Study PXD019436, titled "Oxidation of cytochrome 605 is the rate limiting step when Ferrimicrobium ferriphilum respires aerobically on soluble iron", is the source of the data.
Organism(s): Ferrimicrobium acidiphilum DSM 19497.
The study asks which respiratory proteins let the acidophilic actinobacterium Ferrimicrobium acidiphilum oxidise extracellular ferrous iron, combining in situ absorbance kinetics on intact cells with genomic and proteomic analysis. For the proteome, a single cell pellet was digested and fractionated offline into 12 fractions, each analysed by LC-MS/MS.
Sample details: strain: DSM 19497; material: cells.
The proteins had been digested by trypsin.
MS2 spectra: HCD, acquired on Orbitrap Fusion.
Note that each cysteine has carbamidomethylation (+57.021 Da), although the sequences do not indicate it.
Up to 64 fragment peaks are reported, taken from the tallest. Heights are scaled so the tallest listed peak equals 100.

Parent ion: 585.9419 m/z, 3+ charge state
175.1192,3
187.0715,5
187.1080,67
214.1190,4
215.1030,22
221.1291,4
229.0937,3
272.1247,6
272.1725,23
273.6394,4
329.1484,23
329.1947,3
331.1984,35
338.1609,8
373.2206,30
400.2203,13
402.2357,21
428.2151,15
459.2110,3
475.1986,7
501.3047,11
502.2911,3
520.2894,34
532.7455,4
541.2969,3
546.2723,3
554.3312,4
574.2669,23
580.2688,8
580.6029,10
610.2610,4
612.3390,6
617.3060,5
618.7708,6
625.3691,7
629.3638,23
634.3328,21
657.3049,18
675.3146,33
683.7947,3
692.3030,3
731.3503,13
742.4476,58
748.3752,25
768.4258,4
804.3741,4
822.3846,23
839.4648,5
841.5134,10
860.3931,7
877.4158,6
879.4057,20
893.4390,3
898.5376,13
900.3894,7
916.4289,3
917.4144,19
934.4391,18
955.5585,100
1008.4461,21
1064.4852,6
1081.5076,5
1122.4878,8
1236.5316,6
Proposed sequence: KGECVTFGENNFTPR
Confidence: 0.99
Mods: only the fixed ones
Chemical formula: C75H114N22O25S
Calculated monoisotopic mass: 1754.8046 Da
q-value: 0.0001
Residues the ladder does not order: K1-C4
What each peak is:
175.1192,3 <y1+>
187.0715,5 <internal GE>
187.1080,67 <n/a>
214.1190,4 <n/a>
215.1030,22 <n/a>
221.1291,4 <n/a>
229.0937,3 <internal NN>
272.1247,6 <n/a>
272.1725,23 <y2+>
273.6394,4 <n/a>
329.1484,23 <n/a>
329.1947,3 <n/a>
331.1984,35 <n/a>
338.1609,8 <b6++>
373.2206,30 <y3+>
400.2203,13 <n/a>
402.2357,21 <n/a>
428.2151,15 <n/a>
459.2110,3 <y8-NH3++>
475.1986,7 <b4+>
501.3047,11 <n/a>
502.2911,3 <n/a>
520.2894,34 <y4+>
532.7455,4 <y9-NH3++>
541.2969,3 <n/a>
546.2723,3 <a5+>
554.3312,4 <n/a>
574.2669,23 <b5+>
580.2688,8 <prec-NH3+++>
580.6029,10 <prec-NH3+++ iso1>
610.2610,4 <b11-NH3++>
612.3390,6 <n/a>
617.3060,5 <y5-NH3+>
618.7708,6 <b11++>
625.3691,7 <n/a>
629.3638,23 <n/a>
634.3328,21 <y5+>
657.3049,18 <b6-H2O+>
675.3146,33 <b6+>
683.7947,3 <b12-NH3++>
692.3030,3 <b12++>
731.3503,13 <y6-NH3+>
742.4476,58 <n/a>
748.3752,25 <y6+>
768.4258,4 <n/a>
804.3741,4 <b7-H2O+>
822.3846,23 <b7+>
839.4648,5 <n/a>
841.5134,10 <n/a>
860.3931,7 <y7-NH3+>
877.4158,6 <y7+>
879.4057,20 <b8+>
893.4390,3 <n/a>
898.5376,13 <n/a>
900.3894,7 <n/a>
916.4289,3 <y8-H2O+>
917.4144,19 <y8-NH3+>
934.4391,18 <y8+>
955.5585,100 <n/a>
1008.4461,21 <b9+>
1064.4852,6 <y9-NH3+>
1081.5076,5 <y9+>
1122.4878,8 <b10+>
1236.5316,6 <b11+>
Probably mixed in: DVGGVIQVAPSK/2 at m/z 585.33, with 215.1030 b2+ | 272.1247 b3+ | 329.1484 b4+ | 331.1984 y3+ | 402.2357 y4+ | 428.2151 b5+ | 501.3047 y5+ | 541.2969 b6+ | 629.3638 y6+ | 742.4476 y7+ | 768.4258 b8+ | 839.4648 b9+ | 841.5134 y8+ | 898.5376 y9+ | 955.5585 y10+